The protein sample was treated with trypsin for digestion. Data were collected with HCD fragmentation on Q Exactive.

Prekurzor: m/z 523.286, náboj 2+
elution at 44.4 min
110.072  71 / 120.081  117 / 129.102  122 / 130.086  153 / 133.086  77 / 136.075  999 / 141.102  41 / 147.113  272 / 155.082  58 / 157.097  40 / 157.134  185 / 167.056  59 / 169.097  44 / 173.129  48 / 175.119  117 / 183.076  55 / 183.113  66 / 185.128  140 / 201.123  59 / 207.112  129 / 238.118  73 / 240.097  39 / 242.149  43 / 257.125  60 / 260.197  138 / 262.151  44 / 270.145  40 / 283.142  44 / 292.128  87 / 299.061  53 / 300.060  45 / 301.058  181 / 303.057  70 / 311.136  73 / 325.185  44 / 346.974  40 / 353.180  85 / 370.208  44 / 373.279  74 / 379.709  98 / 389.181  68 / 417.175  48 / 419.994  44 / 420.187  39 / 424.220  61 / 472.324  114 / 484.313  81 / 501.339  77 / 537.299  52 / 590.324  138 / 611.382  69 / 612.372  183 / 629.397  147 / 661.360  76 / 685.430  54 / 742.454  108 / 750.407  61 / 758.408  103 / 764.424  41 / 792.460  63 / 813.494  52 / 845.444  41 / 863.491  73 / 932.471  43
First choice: (-17.03)-QAAYQQLLK
Conf.: secure, 99%
PTMs: cyclisation to pyroglutamate on the N-terminus
Formula: C48H76N12O14
Calculated mass: 1044.5604 Da
Intensity explained: 44%
Backbone bonds with an ion: 7 of 8
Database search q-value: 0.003
Neutral mass: 1044.557 Da
Stretches of unproven order: Q1-A2
Peak identities:
129.102 → y1-18
130.086 → y1-17
136.075 → Imm-Y
147.113 → y1
155.082 → a2
183.076 → b2
260.197 → y2
370.208 → int QQL
373.279 → y3
389.181 → a4
417.175 → b4
420.187 → int YQQ
484.313 → y4-17
501.339 → y4
612.372 → y5-17
629.397 → y5
792.460 → y6
863.491 → y7